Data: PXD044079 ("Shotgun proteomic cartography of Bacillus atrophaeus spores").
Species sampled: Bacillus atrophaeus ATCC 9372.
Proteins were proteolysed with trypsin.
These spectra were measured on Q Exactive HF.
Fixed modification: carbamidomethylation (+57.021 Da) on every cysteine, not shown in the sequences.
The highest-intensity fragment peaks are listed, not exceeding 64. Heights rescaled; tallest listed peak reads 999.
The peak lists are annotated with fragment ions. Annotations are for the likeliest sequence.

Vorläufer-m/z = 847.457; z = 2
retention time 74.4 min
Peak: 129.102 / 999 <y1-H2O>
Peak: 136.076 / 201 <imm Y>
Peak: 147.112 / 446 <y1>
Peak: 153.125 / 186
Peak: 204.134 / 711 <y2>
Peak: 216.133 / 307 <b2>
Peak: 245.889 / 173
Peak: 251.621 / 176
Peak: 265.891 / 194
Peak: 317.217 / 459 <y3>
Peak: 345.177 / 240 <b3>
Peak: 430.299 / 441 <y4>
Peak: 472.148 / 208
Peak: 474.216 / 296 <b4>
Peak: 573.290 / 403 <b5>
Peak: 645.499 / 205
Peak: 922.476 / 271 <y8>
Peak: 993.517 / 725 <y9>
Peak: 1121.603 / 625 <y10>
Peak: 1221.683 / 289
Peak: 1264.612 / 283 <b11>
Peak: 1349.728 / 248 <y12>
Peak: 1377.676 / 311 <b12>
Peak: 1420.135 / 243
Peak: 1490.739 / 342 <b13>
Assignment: SKEEVKAYAEELLGK (confidence 0.99)
Modifications: none | Calculated mass: 1692.8934 Da | Bonds covered: 10 of 14 | Protein match: Succinate--CoA ligase [ADP-forming] subunit beta (sucC, A0ABN3Z9V8) | Residues: 65-79 | Protein's organism: Bacillus atrophaeus